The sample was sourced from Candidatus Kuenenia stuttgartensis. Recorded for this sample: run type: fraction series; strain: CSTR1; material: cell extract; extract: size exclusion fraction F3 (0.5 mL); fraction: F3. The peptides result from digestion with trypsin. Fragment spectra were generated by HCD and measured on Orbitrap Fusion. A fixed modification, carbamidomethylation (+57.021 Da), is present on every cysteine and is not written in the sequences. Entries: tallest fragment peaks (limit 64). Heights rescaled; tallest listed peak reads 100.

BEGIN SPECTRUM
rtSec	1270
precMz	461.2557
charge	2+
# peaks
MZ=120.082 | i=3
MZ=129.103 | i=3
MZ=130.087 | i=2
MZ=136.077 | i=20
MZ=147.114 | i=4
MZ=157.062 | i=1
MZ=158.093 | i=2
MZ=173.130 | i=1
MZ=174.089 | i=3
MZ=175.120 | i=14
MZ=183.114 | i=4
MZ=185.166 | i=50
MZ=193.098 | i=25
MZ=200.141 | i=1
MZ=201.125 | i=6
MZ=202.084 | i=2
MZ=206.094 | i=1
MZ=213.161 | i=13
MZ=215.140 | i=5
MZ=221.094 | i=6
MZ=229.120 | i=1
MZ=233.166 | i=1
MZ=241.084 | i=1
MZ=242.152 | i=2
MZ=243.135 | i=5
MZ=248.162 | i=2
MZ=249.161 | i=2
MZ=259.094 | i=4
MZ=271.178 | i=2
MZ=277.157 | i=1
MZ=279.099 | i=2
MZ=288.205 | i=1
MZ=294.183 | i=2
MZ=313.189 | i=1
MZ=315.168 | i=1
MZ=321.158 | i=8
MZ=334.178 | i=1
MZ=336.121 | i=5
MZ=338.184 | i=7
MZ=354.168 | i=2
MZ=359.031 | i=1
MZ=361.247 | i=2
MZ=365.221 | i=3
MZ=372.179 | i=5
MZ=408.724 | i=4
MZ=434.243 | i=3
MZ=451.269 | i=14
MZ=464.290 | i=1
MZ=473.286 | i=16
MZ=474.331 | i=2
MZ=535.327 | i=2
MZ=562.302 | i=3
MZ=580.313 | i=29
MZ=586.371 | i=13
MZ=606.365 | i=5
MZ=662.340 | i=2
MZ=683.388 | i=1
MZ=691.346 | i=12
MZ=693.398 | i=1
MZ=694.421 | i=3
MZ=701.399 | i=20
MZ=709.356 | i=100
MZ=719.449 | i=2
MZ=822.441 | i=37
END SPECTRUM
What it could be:
1. VLEELYR - 99%
Mass error: +0.1 ppm
Intensity explained: 67%
Observed mass: 920.497 Da
Residues the ladder does not order: none
Assigned peaks: 175.120 is y1; 338.184 is y2; 451.269 is y3; 580.313 is y4; 709.356 is y5; 822.441 is y6; 213.161 is b2; 158.093 is y1-NH3; 321.158 is y2-NH3; 434.243 is y3-NH3; 562.302 is y4-H2O; 691.346 is y5-H2O; 185.166 is a2; 215.140 is internal-LE-CO; 241.084 is internal-EE-H2O; 243.135 is internal-LE; 249.161 is internal-LY-CO; 259.094 is internal-EE; 277.157 is internal-LY; 354.168 is internal-LEE-H2O; 372.179 is internal-LEE; 136.077 is Imm-Y